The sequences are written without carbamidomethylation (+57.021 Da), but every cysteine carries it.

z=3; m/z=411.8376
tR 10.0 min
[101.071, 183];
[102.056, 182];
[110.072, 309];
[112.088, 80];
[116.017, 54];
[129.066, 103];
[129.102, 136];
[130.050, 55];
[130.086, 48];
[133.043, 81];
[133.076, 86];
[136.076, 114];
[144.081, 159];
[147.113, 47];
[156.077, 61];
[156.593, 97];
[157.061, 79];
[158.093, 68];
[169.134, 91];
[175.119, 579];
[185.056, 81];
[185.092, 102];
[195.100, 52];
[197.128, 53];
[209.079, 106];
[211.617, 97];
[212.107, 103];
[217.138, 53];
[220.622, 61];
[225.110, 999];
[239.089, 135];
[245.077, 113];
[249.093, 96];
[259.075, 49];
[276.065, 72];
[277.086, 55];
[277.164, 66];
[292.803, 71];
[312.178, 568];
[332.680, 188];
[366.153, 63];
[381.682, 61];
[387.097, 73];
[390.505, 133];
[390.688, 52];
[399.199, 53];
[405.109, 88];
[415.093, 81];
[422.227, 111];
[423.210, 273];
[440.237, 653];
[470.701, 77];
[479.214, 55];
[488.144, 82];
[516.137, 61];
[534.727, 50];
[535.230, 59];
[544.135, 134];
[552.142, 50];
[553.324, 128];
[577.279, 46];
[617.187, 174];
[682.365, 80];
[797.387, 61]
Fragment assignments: 175.119: y1 +R; 312.178: y2 +H; 156.593: y2^2; 440.237: y3 +Q; 220.622: y3^2; 553.324: y4 +I; 277.164: y4^2; 682.365: y5 +E; 797.387: y6 +D; 399.199: y6^2; 479.214: y7^2 +C; 277.086: b2 +M(ox)E; 552.142: b4 +CD; 158.093: y1-17; 422.227: y3-18; 423.210: y3-17; 212.107: y3-17^2; 332.680: y5-18^2; 390.688: y6-17^2; 470.701: y7-17^2; 534.727: y8-18^2; 259.075: b2-18; 488.144: b4-64; 617.187: b5-64; 249.093: a2; 390.505: parent-64^3; 245.077: int. DE; 276.065: int. CD; 387.097: int. ECD-18; 405.109: int. ECD; 101.071: Q immonium; 102.056: E immonium; 110.072: H immonium; 112.088: R-17 immonium; 133.043: C(cam) immonium; 535.230: y8-18^2 M+1
ID: M(ox)ECDEIQHR, probability 99%
Mods: oxidation on M1
Molecular formula: C47H76N16O19S2
Precursor mass error: -0.4 ppm
Share of listed intensity explained: 62%
Cleavages seen: 7 of 8
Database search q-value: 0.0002
From protein: Leucine-rich repeat-containing protein DDB_G0290503 isoform X1 (LOC106569441, A0ABM3CUI0)
Position in protein: 2053-2061
Neutral mass: 1232.491 Da
Order not shown by the fragments: M1-E2

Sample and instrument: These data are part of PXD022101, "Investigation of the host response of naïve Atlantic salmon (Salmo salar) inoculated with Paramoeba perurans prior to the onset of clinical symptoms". Source species: Salmo salar. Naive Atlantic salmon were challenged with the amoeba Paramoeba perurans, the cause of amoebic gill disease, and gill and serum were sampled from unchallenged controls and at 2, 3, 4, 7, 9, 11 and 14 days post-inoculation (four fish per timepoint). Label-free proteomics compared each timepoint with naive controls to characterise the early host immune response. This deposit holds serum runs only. Sample conditions: material: blood serum. Digestion: trypsin. Fragment spectra were generated by HCD and measured on Q Exactive.